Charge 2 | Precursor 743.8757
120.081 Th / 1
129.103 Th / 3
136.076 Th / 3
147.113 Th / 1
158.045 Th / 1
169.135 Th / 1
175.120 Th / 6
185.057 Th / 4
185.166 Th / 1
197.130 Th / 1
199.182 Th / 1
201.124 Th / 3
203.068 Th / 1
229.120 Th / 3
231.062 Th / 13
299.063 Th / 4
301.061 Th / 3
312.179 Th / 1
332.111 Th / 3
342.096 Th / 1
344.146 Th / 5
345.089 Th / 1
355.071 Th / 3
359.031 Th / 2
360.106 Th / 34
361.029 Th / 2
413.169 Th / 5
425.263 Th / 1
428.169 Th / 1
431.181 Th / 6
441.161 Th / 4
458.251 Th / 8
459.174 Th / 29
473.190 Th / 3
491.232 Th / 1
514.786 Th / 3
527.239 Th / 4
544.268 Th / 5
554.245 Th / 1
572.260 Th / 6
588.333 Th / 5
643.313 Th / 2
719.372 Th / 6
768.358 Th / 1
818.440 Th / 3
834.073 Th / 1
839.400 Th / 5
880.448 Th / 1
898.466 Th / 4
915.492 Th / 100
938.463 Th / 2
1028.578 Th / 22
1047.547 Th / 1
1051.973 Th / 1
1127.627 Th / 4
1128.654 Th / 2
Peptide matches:
1. N[+0.9840]DEVLPVMYIHR: 99%
Calculated mass: 1485.7286 Da
Precursor mass error: +5.5 ppm
Backbone bonds with an ion: 10 of 11
From protein: Smad nuclear-interacting protein 1 (SNIP1, Q8TAD8)
Residues: 266-277
Fragment ions:
136.08  imm Y
169.14  int(PV-28)
175.12  y1
197.13  int(PV)
201.12  int(EV-28)
203.07  a2
229.12  int(EV)
231.06  b2
312.18  y2
332.11  a3
342.10  b3-18
344.15  int(DEV)
360.11  b3
425.26  y3
431.18  a4
441.16  b4-18
458.25  y7^2
459.17  b4
491.23  int(PVMY)
544.27  a5
554.25  b5-18
572.26  b5
588.33  y4
719.37  y5
818.44  y6
898.47  y7-17
915.49  y7
1028.58  y8

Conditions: The sample is from Homo sapiens. The digestion used trypsin. The peptide ions were fragmented by HCD.